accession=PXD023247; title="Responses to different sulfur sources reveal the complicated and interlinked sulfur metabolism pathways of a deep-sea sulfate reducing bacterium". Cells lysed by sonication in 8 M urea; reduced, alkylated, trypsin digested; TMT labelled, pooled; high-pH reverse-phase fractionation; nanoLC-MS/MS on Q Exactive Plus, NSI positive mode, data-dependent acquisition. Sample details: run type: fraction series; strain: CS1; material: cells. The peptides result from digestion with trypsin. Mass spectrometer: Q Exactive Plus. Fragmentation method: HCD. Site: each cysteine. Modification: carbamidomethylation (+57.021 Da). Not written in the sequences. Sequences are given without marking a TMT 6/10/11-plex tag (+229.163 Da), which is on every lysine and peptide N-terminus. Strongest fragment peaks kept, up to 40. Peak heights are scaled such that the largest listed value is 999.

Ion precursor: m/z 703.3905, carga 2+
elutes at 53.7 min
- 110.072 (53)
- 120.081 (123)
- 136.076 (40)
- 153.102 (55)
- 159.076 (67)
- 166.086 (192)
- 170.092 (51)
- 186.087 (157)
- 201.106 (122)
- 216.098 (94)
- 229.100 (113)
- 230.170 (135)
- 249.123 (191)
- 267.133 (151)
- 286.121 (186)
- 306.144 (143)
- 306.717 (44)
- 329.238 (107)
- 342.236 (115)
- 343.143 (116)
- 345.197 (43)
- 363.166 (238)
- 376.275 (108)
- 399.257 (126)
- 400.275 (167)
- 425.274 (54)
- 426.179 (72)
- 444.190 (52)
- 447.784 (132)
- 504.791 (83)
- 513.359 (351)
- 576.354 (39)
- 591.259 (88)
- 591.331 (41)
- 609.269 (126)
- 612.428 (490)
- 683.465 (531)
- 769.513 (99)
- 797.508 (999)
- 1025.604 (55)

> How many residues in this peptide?
It contains 12 residues.

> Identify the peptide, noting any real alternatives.
VALVANPMGGTF (confidence 99%)

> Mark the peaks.
| m/z | ion |
|---|---|
| 797.508 | b6 |
| 683.465 | b5 |
| 612.428 | b4 |
| 513.359 | b3 |
| 363.166 | y4-H2O |
| 166.086 | y1 |
| 249.123 | y2-H2O |
| 286.121 | internal-PMG |
| 400.275 | b2 |
| 186.087 | internal-AN |
| 267.133 | y2 |
| 306.144 | y3-H2O |
| 230.170 | tag ion |
| 609.269 | y6 |
| 120.081 | immonium F |
| 201.106 | internal-PM-CO |
| 343.143 | internal-NPM |
| 229.100 | internal-PM |
| 329.238 | b1 |
| 769.513 | a6 |
| 216.098 | internal-GGT |
| 591.259 | y6-H2O |
| 159.076 | internal-GT |
| 1025.604 | b8 |
| 444.190 | internal-PMGGT |

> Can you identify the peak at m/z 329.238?
The ion at m/z 329.238 is b1, corresponding to the first residue (V), charge 1+.